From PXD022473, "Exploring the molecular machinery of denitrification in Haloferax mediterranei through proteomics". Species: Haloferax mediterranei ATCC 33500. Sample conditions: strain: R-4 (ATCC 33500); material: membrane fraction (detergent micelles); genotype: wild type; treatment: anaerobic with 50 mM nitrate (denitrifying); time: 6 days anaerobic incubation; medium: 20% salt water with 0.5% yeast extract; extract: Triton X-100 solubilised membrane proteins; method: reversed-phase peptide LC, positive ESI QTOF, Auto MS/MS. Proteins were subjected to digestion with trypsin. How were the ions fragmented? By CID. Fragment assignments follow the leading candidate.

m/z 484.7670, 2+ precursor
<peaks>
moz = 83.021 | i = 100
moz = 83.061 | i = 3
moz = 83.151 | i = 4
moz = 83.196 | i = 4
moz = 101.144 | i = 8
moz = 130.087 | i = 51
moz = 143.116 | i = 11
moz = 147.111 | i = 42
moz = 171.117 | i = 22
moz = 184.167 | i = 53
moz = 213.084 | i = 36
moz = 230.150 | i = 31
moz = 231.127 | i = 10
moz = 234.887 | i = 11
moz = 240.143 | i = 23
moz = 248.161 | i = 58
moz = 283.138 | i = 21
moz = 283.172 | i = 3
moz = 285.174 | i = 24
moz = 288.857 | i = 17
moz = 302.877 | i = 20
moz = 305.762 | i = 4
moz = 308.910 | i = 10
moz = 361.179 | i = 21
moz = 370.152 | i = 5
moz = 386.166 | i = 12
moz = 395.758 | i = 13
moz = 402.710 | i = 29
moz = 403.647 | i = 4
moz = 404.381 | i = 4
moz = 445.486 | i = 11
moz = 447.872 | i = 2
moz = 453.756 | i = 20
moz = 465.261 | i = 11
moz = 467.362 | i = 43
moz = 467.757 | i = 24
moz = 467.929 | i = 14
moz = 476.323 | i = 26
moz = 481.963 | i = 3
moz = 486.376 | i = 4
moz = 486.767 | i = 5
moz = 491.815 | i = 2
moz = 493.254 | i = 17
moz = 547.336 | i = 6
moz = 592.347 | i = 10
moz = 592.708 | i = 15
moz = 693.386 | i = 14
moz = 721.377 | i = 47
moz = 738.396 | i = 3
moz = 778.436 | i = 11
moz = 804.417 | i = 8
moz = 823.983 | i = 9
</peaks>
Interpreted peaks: y(1)-NH3+ = 130.09 | y(1)+ = 147.11 | y(2)-H2O+ = 230.15 | y(2)+ = 248.16 | b(7)-H2O++ = 402.71 | b(4)+ = 493.25 | b(6)+ = 721.38 | b(7)-H2O+ = 804.42
Best candidate: RQHAVETK
Assignment confidence: 0.85
Runners-up: another sequence or form, 0.15
Modifications: none
Calculated monoisotopic mass: 967.5199 Da
Backbone bonds with an ion: 3 of 7
Species: Haloferax mediterranei
Neutral mass: 967.519 Da
Stretches of unproven order: R1-A4, V5-E6